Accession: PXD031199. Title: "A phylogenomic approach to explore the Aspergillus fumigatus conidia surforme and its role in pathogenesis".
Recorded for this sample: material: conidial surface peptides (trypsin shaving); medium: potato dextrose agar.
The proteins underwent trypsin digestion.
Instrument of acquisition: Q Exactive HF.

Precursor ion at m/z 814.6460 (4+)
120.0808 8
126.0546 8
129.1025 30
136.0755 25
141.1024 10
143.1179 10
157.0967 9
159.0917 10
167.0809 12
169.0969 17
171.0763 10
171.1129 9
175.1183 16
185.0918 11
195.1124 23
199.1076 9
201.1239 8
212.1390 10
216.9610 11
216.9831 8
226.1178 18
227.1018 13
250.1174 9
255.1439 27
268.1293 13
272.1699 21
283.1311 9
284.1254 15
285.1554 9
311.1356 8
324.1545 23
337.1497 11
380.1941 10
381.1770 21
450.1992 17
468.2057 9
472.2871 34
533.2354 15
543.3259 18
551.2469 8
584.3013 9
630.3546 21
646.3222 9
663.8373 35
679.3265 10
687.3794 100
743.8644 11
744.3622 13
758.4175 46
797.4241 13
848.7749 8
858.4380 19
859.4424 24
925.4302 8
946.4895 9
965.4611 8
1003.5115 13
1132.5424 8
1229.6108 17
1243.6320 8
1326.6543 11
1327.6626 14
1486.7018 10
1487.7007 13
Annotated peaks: 175.1183 y1 +R; 272.1699 y2 +P; 472.2871 y4 +SL; 543.3259 y5 +A; 630.3546 y6 +S; 687.3794 y7 +G; 758.4175 y8 +A; 946.4895 y10 +ST; 1003.5115 y11 +G; 1132.5424 y12 +E; 1229.6108 y13 +P; 1326.6543 y14 +P; 663.8373 y14 2+; 858.4380 b8; 679.3265 b13 2+; 1486.7018 b14 +E; 743.8644 b14 2+; 965.4611 b19 2+; 255.1439 y2-NH3; 129.1025 int. VG-CO; 141.1024 int. AP-CO; 143.1179 int. IG-CO; 157.0967 int. VG; 167.0809 int. PS-H2O; 169.0969 int. AP; 171.1129 int. IG; 185.0918 int. PS; 195.1124 int. PP; 199.1076 int. EP-CO; 201.1239 int. SL; 227.1018 int. EP; 284.1254 int. PEG; 285.1554 int. NIG; 324.1545 int. PPE; 381.1770 int. PPEG; 468.2057 int. PPEGS; 744.3622 b14 2+ 13C; 1327.6626 y14 13C; 1487.7007 b14 13C
Candidates:
#1 SRKSNIGDVGLDDEPSTSAPPEGSTAGSASLPR (confidence 90%)
Modifications: none | Molecular formula: C133H219N41O54 | Theoretical neutral mass: 3254.5651 Da | Precursor mass error: -3.1 ppm | Share of listed intensity explained: 71% | Backbone bonds with an ion: 15 of 32 | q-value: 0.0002 | Order not shown by the fragments: S1-D8, V9-D13, P15-A19, S24-T25, S30-L31